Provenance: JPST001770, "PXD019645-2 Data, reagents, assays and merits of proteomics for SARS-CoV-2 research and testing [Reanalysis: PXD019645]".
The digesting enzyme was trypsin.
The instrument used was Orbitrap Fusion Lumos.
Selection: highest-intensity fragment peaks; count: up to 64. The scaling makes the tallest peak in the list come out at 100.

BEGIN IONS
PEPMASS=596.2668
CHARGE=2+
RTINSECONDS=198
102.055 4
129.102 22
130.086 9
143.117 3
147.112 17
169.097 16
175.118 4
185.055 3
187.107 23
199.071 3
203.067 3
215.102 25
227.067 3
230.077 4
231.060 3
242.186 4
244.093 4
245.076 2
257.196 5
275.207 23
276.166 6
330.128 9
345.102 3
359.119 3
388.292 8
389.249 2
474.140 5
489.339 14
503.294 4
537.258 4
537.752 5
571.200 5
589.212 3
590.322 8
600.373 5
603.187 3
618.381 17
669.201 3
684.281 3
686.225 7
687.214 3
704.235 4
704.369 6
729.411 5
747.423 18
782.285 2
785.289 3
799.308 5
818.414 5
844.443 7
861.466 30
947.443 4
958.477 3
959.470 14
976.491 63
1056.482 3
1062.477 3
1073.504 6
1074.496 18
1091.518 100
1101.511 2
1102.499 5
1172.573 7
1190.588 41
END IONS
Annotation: 590.32 (y5), 704.37 (y6), 276.17 (y2), 818.41 (y7), 102.06 (a1), 503.29 (y4), 175.12 (y1), 947.44 (y8), 227.07 (b2-H2O), 1062.48 (y9), 245.08 (b2), 389.25 (y3)
Putative peptide: EDENNSNITR
How sure: highly likely
Close rivals: none close
Calculated monoisotopic mass: 1190.5164 Da
Precursor mass error: +2.3 ppm
Matched intensity: 8%
Precursor neutral mass: 1190.519 Da
Residues whose order the peaks leave open: none